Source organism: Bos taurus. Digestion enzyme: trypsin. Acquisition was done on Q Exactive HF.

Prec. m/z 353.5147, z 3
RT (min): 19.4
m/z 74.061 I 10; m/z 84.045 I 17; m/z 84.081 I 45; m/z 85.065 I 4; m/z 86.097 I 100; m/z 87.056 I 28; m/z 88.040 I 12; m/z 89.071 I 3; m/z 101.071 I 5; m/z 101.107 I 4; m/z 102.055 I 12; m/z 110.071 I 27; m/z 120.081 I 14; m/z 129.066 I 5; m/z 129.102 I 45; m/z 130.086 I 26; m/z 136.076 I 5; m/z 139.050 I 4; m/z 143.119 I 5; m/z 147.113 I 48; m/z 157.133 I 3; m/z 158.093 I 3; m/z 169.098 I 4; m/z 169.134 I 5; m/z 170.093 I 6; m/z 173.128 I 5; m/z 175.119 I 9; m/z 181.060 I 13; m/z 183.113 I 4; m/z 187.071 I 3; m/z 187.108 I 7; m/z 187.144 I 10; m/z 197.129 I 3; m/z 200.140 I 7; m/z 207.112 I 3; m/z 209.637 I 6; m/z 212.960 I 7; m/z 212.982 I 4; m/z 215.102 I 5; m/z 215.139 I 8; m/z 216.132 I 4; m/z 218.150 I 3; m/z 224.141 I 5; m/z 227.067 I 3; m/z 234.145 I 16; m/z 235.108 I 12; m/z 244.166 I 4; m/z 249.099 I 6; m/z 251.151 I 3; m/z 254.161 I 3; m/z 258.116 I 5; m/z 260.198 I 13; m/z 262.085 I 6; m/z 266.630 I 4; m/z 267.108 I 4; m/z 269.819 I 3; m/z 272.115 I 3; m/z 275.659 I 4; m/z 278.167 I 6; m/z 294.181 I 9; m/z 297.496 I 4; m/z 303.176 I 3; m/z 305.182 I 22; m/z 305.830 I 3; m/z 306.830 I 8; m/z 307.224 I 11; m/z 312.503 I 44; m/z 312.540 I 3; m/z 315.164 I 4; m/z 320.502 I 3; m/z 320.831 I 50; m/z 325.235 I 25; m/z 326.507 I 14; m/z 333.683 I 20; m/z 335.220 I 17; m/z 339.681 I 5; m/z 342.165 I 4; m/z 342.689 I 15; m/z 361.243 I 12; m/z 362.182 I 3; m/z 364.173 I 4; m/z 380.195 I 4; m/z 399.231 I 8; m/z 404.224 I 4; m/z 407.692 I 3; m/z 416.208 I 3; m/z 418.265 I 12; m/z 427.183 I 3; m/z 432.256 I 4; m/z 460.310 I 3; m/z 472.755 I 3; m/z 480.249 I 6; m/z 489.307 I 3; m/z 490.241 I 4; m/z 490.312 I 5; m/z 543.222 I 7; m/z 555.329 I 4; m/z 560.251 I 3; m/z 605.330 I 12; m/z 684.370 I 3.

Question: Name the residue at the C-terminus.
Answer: Lysine, symbol K.

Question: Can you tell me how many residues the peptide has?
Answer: 9 residues.

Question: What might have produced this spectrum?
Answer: NM(+15.99)LEHLASK [0.99]

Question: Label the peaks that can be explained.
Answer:
immonium L/I 86.097
y1 147.113
immonium K-17 84.081
y1-18 129.102
a1 87.056
immonium H 110.071
y1-17 130.086
y3 305.182
y6-18^2+ 333.683
immonium E-18 84.045
y2 234.145
y6^2+ 342.689
y4 418.265
immonium E 102.055
y1^2+ 74.061
y7^2+ 399.231
y5^2+ 278.167
b2 262.085
y4^2+ 209.637
immonium K 101.107
internal-LEH 380.195
y2-18 216.132
y5 555.329
y6 684.370
internal-LEH-18 362.182
y8^2+ 472.755

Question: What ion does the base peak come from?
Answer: That peak, m/z 86.097, is immonium L/I: the immonium ion of leucine or isoleucine.

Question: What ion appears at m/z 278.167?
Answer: m/z 278.167 is due to y5^2+, that is, the last 5 residues (HLASK), charge 2+.

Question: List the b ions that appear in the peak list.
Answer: b2.

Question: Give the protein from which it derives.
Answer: Neutral alpha-glucosidase AB (GANAB, F1N6Y1), residues 473 to 481.